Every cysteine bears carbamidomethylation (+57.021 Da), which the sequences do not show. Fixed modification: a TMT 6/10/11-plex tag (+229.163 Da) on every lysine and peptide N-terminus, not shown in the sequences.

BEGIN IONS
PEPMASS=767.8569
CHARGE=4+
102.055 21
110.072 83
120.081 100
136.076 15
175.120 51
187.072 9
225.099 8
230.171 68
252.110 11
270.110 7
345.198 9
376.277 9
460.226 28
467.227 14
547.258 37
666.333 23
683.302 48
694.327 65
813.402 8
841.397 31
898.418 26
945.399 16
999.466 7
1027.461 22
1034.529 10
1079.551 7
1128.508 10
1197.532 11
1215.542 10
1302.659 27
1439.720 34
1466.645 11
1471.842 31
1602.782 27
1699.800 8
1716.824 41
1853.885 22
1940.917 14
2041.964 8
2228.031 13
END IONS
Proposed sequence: DDSFFGETSHNYHKFDSEYER
Est. probability: 99%
Other candidates: n/a
PTMs: only the fixed ones
Molecular formula: C131[13C]8H192N32[15N]2O45
Calculated monoisotopic mass: 3067.3990 Da
Mass error: -0.2 ppm
Intensity explained: 94%
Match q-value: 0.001
Matched peaks: 102.055 (imm(E)); 110.072 (imm(H)); 120.081 (imm(F)); 136.076 (imm(Y)); 175.120 (y1); 187.072 (internal-GE); 225.099 (internal-SH); 230.171 (tag ion); 252.110 (internal-HN); 345.198 (b1); 460.226 (b2); 467.227 (y3); 547.258 (b3); 666.333 (a4); 683.302 (y5); 694.327 (b4); 813.402 (a5); 841.397 (b5); 898.418 (b6); 945.399 (y7); 999.466 (a7); 1027.461 (b7); 1128.508 (b8); 1197.532 (b9-H2O); 1215.542 (b9); 1302.659 (y8); 1439.720 (y9); 1466.645 (b11); 1602.782 (y10); 1699.800 (y11-NH3); 1716.824 (y11); 1853.885 (y12); 1940.917 (y13); 2041.964 (y14); 2228.031 (y16)

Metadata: Organism: Homo sapiens. Conditions of this sample: strain: iPSC line with NKX2-1 GFP and SFTPC tdTomato reporters; material: iPSC-derived alveolar epithelial type 2 cells; genotype: doxycycline-inducible KRAS G12D in AAVS1; extract: whole proteome; tmt mix: doxycycline vs vehicle. The peptides come from proteins digested with trypsin. For these measurements the instrument was Q Exactive HF-X. The peak lists were processed by MaxQuant, which moves fragments of known charge to their 1+ m/z.